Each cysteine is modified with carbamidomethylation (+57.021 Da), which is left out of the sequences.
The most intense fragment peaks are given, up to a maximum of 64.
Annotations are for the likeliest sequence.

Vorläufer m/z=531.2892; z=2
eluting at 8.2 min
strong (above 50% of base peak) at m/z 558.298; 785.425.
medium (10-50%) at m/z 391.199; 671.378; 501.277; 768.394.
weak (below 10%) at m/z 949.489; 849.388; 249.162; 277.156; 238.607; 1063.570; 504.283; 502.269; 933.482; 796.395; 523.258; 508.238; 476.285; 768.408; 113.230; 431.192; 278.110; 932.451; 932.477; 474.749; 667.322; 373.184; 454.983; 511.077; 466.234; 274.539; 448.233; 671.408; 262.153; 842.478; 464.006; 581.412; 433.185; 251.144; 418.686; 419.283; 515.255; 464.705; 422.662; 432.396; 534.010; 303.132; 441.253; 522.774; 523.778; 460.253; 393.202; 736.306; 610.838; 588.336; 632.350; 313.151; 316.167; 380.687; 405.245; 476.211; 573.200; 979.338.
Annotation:
- y2 +SR, 262.153
- y5 +PAA, 501.277
- y5²⁺, 251.144
- y6 +G, 558.298
- y7 +I, 671.378
- y8 +N, 785.425
- y9²⁺ +Y, 474.749
- b2 +LY, 277.156
- b3 +N, 391.199
- b4 +I, 504.283
- y3-NH3, 316.167
- y8-NH3, 768.394
- y9-NH3²⁺, 466.234
- b3-H2O, 373.184
- a2, 249.162
- a4, 476.285
- prec-NH3²⁺, 522.774
Call: LYNIGPAASR (very high)
Mods: none
Chemical formula: C47H76N14O14
Theoretical neutral mass: 1060.5665 Da
Mass error: -2.5 ppm
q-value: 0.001
Precursor neutral mass: 1060.564 Da

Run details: The digestion used trypsin. MS instrument: timsTOF Pro | fragmentation: CID.